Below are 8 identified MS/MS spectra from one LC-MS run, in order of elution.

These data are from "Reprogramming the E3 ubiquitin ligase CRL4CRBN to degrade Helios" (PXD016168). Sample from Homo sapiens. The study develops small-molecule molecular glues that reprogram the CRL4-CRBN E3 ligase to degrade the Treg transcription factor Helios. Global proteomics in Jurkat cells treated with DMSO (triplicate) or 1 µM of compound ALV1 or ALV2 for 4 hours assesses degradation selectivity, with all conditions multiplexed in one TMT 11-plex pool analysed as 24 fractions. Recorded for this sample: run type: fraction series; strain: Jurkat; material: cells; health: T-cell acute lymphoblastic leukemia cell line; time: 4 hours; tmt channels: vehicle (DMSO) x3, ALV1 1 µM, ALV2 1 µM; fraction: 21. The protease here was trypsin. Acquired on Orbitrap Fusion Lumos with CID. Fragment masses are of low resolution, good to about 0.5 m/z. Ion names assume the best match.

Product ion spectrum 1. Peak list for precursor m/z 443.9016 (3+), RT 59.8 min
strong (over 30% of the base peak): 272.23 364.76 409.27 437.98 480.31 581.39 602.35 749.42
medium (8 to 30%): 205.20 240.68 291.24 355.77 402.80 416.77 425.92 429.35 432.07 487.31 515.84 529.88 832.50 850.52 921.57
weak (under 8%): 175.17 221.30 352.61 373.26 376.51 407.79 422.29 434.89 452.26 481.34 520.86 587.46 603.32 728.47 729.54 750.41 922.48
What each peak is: 175.17 y1 +R, 272.23 y2 +P, 409.27 y3 +H, 205.20 y3++, 480.31 y4 +A, 240.68 y4++, 581.39 y5 +T, 291.24 y5++, 728.47 y6 +F, 364.76 y6++, 422.29 y7++ +D, 487.31 b2 +(+229.16)-WA, 602.35 b3 +D, 749.42 b4 +F, 850.52 b5 +T, 425.92 b5++, 921.57 b6 +A, 529.88 b7++ +H, 355.77 y6-H2O++, 832.50 b5-H2O, 416.77 b5-H2O++, 452.26 b6-H2O++, 520.86 b7-H2O++, 437.98 prec-H2O+++, 481.34 y4 13C, 603.32 b3 13C, 750.41 b4 13C, 922.48 b6 13C
What it could be:
1. (+229.16)-WADFTAHPR - 99%
Formula: C59[13C]4H89N16[15N]O15; Intensity explained: 91%; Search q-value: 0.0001; Neutral mass: 1328.683 Da

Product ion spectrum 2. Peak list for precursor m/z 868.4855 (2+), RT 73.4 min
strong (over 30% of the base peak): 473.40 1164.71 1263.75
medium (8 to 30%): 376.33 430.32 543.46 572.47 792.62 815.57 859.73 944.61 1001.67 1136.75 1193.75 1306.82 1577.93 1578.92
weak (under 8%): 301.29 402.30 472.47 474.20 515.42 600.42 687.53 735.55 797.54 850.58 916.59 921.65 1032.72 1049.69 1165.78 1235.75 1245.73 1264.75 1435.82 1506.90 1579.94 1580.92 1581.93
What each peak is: 376.33 y1 +K(+229.16), 473.40 y2 +P, 572.47 y3 +V, 735.55 y4 +Y, 792.62 y5 +G, 921.65 y6 +E, 1049.69 y7 +Q, 1136.75 y8 +S, 1193.75 y9 +G, 1306.82 y10 +L, 1435.82 y11 +E, 301.29 b1 +(+229.16)-A, 430.32 b2 +E, 543.46 b3 +L, 600.42 b4 +G, 687.53 b5 +S, 815.57 b6 +Q, 944.61 b7 +E, 1001.67 b8 +G, 1164.71 b9 +Y, 1263.75 b10 +V, 1032.72 y7-NH3, 797.54 b6-H2O, 1245.73 b10-H2O, 402.30 a2, 515.42 a3, 916.59 a7, 1235.75 a10, 859.73 prec-H2O++, 474.20 y2 13C, 1165.78 b9 13C, 1264.75 b10 13C
What it could be:
1. (+229.16)-AELGSQEGYVPK(+229.16) - 99%
Formula: C72[13C]8H128N16[15N]2O24; Intensity explained: 92%; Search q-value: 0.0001; Neutral mass: 1734.956 Da

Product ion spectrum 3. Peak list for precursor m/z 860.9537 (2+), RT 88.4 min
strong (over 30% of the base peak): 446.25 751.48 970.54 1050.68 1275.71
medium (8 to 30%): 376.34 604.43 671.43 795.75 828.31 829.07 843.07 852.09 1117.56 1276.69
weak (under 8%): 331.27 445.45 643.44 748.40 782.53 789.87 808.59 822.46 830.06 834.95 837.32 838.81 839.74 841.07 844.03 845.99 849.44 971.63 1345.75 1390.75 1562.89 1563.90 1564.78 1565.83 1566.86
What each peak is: 376.34 y1 +K(+229.16), 604.43 y3 +PM, 751.48 y4 +F, 1050.68 y7 +PSD, 1275.71 y9 +PQ, 1390.75 y10 +D, 331.27 b1 +(+229.16)-T, 446.25 b2 +D, 671.43 b4 +PQ, 970.54 b7 +PSD, 1117.56 b8 +F, 1345.75 b10 +PM, 849.44 y5-NH3, 643.44 a4, 852.09 prec-H2O++, 971.63 b7 13C, 1276.69 y9 13C
What it could be:
1. (+229.16)-TDPQPSDFPMK(+229.16) - 99%
Formula: C71[13C]8H123N15[15N]2O23S; Intensity explained: 73%; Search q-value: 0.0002; Neutral mass: 1719.893 Da

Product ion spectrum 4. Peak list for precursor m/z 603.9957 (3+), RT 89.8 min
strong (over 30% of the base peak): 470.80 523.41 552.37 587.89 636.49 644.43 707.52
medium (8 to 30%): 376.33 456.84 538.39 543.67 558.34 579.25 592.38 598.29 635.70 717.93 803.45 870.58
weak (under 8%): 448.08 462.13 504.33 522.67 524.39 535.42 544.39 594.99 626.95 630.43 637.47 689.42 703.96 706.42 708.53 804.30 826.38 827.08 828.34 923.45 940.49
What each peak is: 376.33 y1 +K(+229.16), 523.41 y2 +F, 636.49 y3 +L, 707.52 y4 +A, 870.58 y5 +Y, 504.33 y6++ +H, 626.95 y8++ +MN, 558.34 b3 +(+229.16)-QAE, 689.42 b4 +M, 803.45 b5 +N, 940.49 b6 +H, 470.80 b6++, 552.37 b7++ +Y, 587.89 b8++ +A, 644.43 b9++ +L, 923.45 b6-NH3, 579.25 b8-H2O++ or b8-NH3++, 717.93 b10++ or y10-H2O++, 598.29 prec-H2O+++, 524.39 y2 13C, 637.47 y3 13C, 708.53 y4 13C, 804.30 b5 13C
What it could be:
1. (+229.16)-QAEMNHYALFK(+229.16) - 99%
Formula: C77[13C]8H130N18[15N]2O21S; Intensity explained: 83%; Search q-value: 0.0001; Neutral mass: 1808.965 Da

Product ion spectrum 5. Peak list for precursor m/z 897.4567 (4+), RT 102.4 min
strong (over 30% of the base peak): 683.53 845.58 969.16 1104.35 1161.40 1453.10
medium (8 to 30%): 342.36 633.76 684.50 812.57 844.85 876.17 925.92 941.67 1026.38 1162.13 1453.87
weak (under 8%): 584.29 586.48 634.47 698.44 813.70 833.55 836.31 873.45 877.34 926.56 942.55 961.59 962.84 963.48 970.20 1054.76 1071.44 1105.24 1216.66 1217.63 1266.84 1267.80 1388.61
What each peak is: 586.48 y3 +PLK(+229.16), 683.53 y4 +P, 342.36 y4++, 812.57 y5 +E, 941.67 y6 +E, 1266.84 y9 +PDL, 844.85 b15++, 1026.38 b19++, 1104.35 b21++ +GV, 1161.40 b22++ +N, 925.92 b26+++, 1453.10 b27++ +E, 969.16 b27+++, 684.50 y4 13C, 813.70 y5 13C, 942.55 y6 13C
What it could be:
1. (+229.16)-HC(+57.02)STGSGSASFAHTAPPPAGVNPDLEEPPLK(+229.16) - 90%
Formula: C151[13C]8H246N40[15N]2O50S; Intensity explained: 69%; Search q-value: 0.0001; Neutral mass: 3585.798 Da

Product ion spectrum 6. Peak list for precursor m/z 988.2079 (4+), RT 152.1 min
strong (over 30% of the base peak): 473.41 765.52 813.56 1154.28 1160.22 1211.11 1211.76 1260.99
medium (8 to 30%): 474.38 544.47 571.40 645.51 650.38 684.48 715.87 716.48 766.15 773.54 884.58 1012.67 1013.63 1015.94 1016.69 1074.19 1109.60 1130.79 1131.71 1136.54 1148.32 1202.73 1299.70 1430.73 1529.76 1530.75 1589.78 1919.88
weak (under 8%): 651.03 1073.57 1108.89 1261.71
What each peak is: 473.41 y2 +PK(+229.16), 544.47 y3 +A, 645.51 y4 +T, 773.54 y5 +Q, 1015.94 y17++, 1211.11 y20++ +C(+57.02)DD, 1260.99 y21++ +V, 571.40 b3 +(+229.16)-DPE, 684.48 b4 +L, 813.56 b5 +E, 884.58 b6 +A, 1012.67 b7 +Q, 1299.70 b10 +GDD, 650.38 b10++, 1430.73 b11 +M, 715.87 b11++, 1529.76 b12 +V, 765.52 b12++, 1919.88 b15 +C(+57.02)DD, 1108.89 b18++ +PEA, 474.38 y2 13C, 1013.63 b7 13C, 1530.75 b12 13C
What it could be:
1. (+229.16)-DPELEAQGDDMVC(+57.02)DDPEAGEMTSENLVQTAPK(+229.16) - 90%
Formula: C157[13C]8H263N39[15N]2O64S3; Intensity explained: 56%; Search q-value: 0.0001; Neutral mass: 3948.802 Da

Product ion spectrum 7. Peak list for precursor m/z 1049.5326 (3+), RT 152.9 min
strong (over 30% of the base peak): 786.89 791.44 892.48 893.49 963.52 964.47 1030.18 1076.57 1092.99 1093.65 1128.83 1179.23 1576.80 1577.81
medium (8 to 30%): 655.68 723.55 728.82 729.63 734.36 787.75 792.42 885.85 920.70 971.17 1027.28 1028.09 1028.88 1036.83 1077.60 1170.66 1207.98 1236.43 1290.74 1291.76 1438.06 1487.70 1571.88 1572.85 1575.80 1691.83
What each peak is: 734.36 y7, 791.44 y8 +G, 892.48 y9 +T, 963.52 y10 +A, 1076.57 y11 +L, 1290.74 y13 +TL, 1575.80 y16 +PTS, 723.55 b5, 655.68 b11++, 1571.88 b13 +FD, 786.89 b13++, 885.85 b15++ +PT, 1092.99 b19++, 1291.76 b11-H2O, 1027.28 b18-H2O++, 893.49 y9 13C, 1077.60 y11 13C, 1572.85 b13 13C
What it could be:
1. (+229.16)-AIHTAPVATM(+15.99)AFDPTSTLLATGGC(+57.02)DGAVR - 90%
Formula: C132[13C]4H221N36[15N]O44S2; Intensity explained: 48%; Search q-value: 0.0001; Neutral mass: 3145.576 Da

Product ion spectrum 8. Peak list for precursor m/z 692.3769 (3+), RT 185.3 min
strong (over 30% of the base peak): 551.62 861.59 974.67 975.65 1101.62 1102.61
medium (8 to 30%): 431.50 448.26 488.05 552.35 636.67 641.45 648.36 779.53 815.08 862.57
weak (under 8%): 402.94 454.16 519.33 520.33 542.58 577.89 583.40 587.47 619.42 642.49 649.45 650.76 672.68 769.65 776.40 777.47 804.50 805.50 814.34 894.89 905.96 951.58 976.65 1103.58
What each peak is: 448.26 y3 +C(+57.02)LR, 519.33 y4 +A, 648.36 y5 +E, 776.40 y6 +Q, 1101.62 y9 +PDL, 551.62 y9++, 636.67 y11++ +GL, 641.45 b4, 804.50 b5 +Y, 861.59 b6 +G, 431.50 b6++, 974.67 b7 +L, 488.05 b7++, 642.49 b4 13C, 649.45 y5 13C, 862.57 b6 13C
What it could be:
1. (+229.16)-LAQVYGLPDLQEAC(+57.02)LR - 99%
Formula: C89[13C]4H152N23[15N]O27S; Intensity explained: 64%; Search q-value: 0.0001; Neutral mass: 2074.109 Da